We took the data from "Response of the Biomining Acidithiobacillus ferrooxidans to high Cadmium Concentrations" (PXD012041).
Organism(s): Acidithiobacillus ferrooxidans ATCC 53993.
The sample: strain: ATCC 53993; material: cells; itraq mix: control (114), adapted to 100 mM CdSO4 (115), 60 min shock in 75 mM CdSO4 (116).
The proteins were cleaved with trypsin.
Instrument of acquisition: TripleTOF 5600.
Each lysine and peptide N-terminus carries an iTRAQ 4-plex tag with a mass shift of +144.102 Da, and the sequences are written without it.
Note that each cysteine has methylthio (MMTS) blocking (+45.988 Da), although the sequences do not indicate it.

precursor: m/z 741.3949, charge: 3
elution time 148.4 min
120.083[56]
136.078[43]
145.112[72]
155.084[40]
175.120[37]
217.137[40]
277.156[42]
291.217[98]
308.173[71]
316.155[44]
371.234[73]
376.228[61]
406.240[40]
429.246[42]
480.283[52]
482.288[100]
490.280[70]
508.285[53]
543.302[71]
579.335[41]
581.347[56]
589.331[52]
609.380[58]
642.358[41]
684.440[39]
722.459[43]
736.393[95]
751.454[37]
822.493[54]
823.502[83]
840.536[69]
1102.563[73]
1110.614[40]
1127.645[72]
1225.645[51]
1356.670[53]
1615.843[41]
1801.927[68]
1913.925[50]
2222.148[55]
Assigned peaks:
y1 +R	175.120
y3 +PV	371.234
y7	840.536
y10 +TAD	1127.645
y14	1615.843
y16 +SV	1801.927
b1 +Y	308.173
b3 +LS	508.285
b5 +VE	736.393
y5-NH3	609.380
y6-NH3	722.459
y7-NH3	823.502
y10-NH3	1110.614
y11-NH3	1225.645
y12-NH3	1356.670
b3-H2O	490.280
b4-H2O	589.331
a3	480.283
imm Y	136.078
Putative IDs:
1. YLSVEIMDTADTLVRPVR (99%)
Modifications: only the fixed ones; Molecular formula: C95[13C]3H164N25[15N]O30S; Error: -12.1 ppm; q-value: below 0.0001; Protein: DUF948 domain-containing protein (DN052_06410, A0A2W1KTI7); Observed mass: 2221.163 Da